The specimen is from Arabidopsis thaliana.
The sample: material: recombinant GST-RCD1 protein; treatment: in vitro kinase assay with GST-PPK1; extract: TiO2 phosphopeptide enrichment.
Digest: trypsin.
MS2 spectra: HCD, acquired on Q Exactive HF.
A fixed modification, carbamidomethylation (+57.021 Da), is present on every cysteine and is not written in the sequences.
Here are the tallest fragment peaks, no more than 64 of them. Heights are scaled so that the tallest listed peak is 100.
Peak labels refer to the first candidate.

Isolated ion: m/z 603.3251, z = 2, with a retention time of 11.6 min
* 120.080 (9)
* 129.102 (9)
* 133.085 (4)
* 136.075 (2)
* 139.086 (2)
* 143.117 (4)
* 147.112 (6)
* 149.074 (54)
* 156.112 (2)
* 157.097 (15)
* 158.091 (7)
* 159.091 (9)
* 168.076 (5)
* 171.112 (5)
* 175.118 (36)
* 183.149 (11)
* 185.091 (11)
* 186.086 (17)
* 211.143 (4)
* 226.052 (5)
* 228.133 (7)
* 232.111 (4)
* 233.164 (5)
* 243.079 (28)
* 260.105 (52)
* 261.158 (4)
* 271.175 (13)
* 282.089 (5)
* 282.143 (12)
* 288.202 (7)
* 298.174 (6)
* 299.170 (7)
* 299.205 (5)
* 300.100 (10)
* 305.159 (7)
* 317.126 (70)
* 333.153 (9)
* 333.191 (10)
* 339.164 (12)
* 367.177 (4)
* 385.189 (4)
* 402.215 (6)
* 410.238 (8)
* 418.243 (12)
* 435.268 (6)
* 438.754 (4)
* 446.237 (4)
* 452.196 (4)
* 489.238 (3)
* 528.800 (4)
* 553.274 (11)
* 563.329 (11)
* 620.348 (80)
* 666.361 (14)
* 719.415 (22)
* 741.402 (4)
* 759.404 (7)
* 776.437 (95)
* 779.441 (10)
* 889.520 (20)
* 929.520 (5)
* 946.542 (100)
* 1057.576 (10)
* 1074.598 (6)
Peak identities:
946.542,y10
776.437,y8
620.348,y6
317.126,b3
260.105,b2
175.118,y1
243.079,b2-NH3
719.415,y7
889.520,y9
186.086,QG internal
157.097,GV internal
271.175,y2-NH3
418.243,y3-NH3
563.329,y5
1057.576,y11-NH3
300.100,b3-NH3
333.153,GGAF internal
120.080,immonium F
129.102,GV-CO internal
299.170,QGL internal
288.202,y2
759.404,y8-NH3
158.091,y1-NH3
228.133,GLG internal
1074.598,y11
435.268,y3
171.112,GL internal
929.520,y10-NH3
233.164,FI-CO internal
143.117,GL-CO internal
232.111,a2
261.158,FI internal
Assignment: MQGLGVGGAFIR
Reliability: very strong, 99%
Calculated monoisotopic mass: 1204.6387 Da | Explained intensity: 73% | Backbone bonds with an ion: 10 of 11 | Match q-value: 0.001 | Precursor neutral mass: 1204.636 Da | Order not shown by the fragments: G8-A9